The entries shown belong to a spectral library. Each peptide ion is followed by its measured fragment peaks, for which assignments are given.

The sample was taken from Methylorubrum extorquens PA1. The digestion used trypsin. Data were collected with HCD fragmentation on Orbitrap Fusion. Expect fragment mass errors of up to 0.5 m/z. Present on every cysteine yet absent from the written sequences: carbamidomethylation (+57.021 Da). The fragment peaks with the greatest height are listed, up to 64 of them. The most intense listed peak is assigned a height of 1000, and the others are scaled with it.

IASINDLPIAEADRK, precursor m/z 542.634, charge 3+
157.1 : 327 "a2" | 169.2 : 72 | 171.1 : 248 | 172.2 : 76
173.1 : 345 | 183.1 : 136 | 185.1 : 321 "b2" | 199.2 : 74
201.1 : 93 | 211.2 : 72 | 217.1 : 102 | 230.0 : 139
254.1 : 94 "b3-H2O" | 272.2 : 135 "b3" | 286.1 : 52 "y2-NH3" | 303.2 : 187 "y2"
304.2 : 71 | 315.2 : 50 | 343.1 : 236 | 412.3 : 88
413.2 : 53 | 430.2 : 197 | 450.4 : 317 "y8^2" | 451.4 : 61
483.3 : 58 | 489.2 : 79 "y4" | 490.2 : 89 | 498.2 : 49
498.9 : 71 | 500.7 : 52 | 506.7 : 167 "y9^2" | 515.4 : 115
525.4 : 64 | 564.4 : 53 "y10^2" | 591.6 : 53 | 596.4 : 69
597.3 : 118 "b6-NH3" | 613.2 : 81 | 614.4 : 78 | 618.3 : 184 "y5"
621.6 : 373 "y11^2" | 656.5 : 64 | 677.9 : 121 "y12^2" | 689.5 : 277 "y6"
690.4 : 87 "y6 M+1" | 704.3 : 73 | 709.4 : 81 "b7-H2O" | 721.5 : 389 "y13^2"
722.6 : 87 | 727.5 : 68 "b7" | 748.3 : 120 | 750.6 : 49
757.0 : 288 "y14^2" | 758.0 : 53 | 802.6 : 109 "y7" | 895.5 : 83
899.5 : 1000 "y8" | 900.5 : 353 "y8 M+1" | 901.6 : 51 | 1009.5 : 80
1010.5 : 69 | 1012.7 : 148 "y9" | 1180.7 : 68 | 1241.6 : 71 "y11"
Posterior probability: 0.99